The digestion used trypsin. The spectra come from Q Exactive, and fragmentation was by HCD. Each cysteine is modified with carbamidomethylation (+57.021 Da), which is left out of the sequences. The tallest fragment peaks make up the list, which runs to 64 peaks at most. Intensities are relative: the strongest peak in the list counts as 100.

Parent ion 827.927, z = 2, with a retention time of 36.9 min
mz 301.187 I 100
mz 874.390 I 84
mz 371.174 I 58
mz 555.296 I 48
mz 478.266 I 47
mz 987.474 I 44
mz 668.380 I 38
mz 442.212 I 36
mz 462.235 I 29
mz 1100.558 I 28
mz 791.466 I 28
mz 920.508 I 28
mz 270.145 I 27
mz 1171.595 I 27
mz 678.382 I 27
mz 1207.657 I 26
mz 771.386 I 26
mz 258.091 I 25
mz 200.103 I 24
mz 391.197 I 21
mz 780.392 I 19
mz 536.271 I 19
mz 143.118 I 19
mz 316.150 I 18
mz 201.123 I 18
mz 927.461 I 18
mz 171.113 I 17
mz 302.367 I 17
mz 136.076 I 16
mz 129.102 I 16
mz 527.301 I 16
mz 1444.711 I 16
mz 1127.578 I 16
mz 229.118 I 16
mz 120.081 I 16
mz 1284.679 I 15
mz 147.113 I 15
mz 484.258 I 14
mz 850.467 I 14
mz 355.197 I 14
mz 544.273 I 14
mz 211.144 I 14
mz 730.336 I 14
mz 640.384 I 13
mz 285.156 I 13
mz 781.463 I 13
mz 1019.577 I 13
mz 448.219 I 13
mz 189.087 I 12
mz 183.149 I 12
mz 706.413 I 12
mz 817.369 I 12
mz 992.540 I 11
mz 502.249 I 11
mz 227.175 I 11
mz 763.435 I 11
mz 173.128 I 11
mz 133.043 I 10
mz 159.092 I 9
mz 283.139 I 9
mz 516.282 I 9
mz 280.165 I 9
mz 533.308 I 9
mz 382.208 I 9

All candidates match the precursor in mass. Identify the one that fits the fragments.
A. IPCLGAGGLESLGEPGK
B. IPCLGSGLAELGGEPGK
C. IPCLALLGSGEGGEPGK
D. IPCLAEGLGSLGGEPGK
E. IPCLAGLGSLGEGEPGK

(C)
Compare the matched b and y ions: 9 for A, 10 for B, 18 for C, 12 for D and 11 for E.

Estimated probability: 0.99
Marked peaks: y1-H2O at 129.102; immonium C(cam) at 133.043; int(LG-CO) at 143.118; y1 at 147.113; int(LG) at 171.113; a2 at 183.149; b2 at 211.144; int(LL) at 227.175; int(PC) at 258.091; y3 at 301.187; b3 at 371.174; int(PCLA) at 442.212; b4 at 484.258; a5 at 527.301; y6 at 544.273; b5 at 555.296; a6 at 640.384; b6 at 668.380; y8 at 730.336; y16²⁺ at 771.386; b7 at 781.463; y9 at 817.369; y10 at 874.390; y11 at 987.474; y12 at 1100.558; y13 at 1171.595; y14 at 1284.679; y15 at 1444.711